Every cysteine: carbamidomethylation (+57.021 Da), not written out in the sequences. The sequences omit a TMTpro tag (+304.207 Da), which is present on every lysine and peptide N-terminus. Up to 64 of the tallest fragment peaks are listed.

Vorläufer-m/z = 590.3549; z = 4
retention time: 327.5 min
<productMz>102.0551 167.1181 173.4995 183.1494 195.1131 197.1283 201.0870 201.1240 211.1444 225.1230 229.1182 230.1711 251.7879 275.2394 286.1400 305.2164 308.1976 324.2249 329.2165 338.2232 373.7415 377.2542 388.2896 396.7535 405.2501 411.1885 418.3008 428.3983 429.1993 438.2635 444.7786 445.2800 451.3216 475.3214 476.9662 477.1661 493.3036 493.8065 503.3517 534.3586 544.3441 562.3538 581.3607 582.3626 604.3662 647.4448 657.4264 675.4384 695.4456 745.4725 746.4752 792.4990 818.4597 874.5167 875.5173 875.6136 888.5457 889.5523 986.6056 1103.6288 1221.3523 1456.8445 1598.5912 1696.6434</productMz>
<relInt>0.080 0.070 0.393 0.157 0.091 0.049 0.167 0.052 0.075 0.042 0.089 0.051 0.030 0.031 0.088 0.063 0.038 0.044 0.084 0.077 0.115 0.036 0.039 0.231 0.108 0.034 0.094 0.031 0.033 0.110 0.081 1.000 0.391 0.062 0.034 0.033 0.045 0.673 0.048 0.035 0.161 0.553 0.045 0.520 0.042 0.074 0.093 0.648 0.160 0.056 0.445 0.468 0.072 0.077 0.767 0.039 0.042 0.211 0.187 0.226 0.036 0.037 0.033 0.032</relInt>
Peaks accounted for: 451.3216 = y1, 582.3626 = y2, 695.4456 = y3, 792.4990 = y4, 396.7535 = y4^2+, 889.5523 = y5, 445.2800 = y5^2+, 986.6056 = y6, 493.8065 = y6^2+, 418.3008 = b1, 475.3214 = b2, 562.3538 = b3, 675.4384 = b4, 746.4752 = b5, 875.5173 = b6, 1103.6288 = b8, 544.3441 = b3-18, 657.4264 = b4-18, 534.3586 = a3, 647.4448 = a4, 167.1181 = int(PP-28), 183.1494 = int(PI-28), 195.1131 = int(PP), 197.1283 = int(VP), 201.0870 = int(AE), 201.1240 = int(SI), 211.1444 = int(PI), 229.1182 = int(ID), 286.1400 = int(DLG), 308.1976 = int(PPI), 405.2501 = int(PPPI), 429.1993 = int(AEID), 102.0551 = immonium E, 305.2164 = cleaved tag
Interpretation: LGSIAEIDLGVPPPIMK
Posterior probability: 0.99
Close rivals: n/a
Theoretical neutral mass: 2357.3889 Da
Matched intensity: 81%
Bond coverage: 13 of 16
Protein match: Serrate RNA effector molecule homolog (Srrt, Q99MR6)
Observed mass: 2357.390 Da
Order not shown by the fragments: I7-D8, L9-V11

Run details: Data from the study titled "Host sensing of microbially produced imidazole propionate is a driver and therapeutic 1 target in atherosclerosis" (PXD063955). Species sampled: Mus musculus. Proteolysis: trypsin. The fragmentation method was HCD, and the measurements were made on Orbitrap Fusion.